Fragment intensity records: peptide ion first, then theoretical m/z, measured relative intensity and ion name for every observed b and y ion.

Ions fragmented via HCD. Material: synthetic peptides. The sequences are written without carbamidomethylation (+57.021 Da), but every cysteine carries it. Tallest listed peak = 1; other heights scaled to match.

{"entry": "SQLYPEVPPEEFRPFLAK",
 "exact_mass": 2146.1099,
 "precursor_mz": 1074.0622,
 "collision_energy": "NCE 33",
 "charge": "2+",
 "productMz": [147.113,216.098,329.182,492.245,665.861,817.409,1233.663,1330.715,1429.784,1655.879],
 "height": [0.09,0.90,0.63,0.05,0.25,0.05,0.05,1.00,0.07,0.50],
 "annotation": ["y1","b2","b3","b4","y11²⁺","b7","y10","y11","y12","y14"]}

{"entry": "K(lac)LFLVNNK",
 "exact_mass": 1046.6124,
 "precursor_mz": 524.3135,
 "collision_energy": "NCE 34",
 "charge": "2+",
 "productMz": [147.113,261.156,314.207,375.199,461.276,474.267,574.360,587.351,734.420,847.504],
 "height": [0.17,0.35,0.33,0.48,0.35,0.41,0.04,0.27,1.00,0.24],
 "annotation": ["y1","y2","b2","y3","b3","y4","b4","y5","y6","y7"]}

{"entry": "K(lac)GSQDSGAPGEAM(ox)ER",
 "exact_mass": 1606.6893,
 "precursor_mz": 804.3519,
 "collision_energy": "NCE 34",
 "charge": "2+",
 "productMz": [175.119,258.145,304.162,451.197,522.234,651.277],
 "height": [1.00,0.10,0.08,0.07,0.15,0.27],
 "annotation": ["y1","b2","y2","y3","y4","y5"]}

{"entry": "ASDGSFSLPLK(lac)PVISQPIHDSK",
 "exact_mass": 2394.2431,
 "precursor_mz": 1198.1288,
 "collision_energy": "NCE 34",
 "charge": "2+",
 "productMz": [147.113,349.172,418.157,486.231,652.257,696.367,710.893,765.341,824.426,872.504,911.458,975.478,1024.542,1175.594,1220.663,1420.779,1630.916],
 "height": [0.07,0.07,0.05,0.25,0.07,0.78,0.04,0.07,0.05,0.08,0.27,0.05,0.07,0.05,1.00,0.16,0.72],
 "annotation": ["y1","y3","b5","y4","b7","y6","y12²⁺","b8","y7","y15²⁺","y8","b10","y9","b11","y11","y12","y14"]}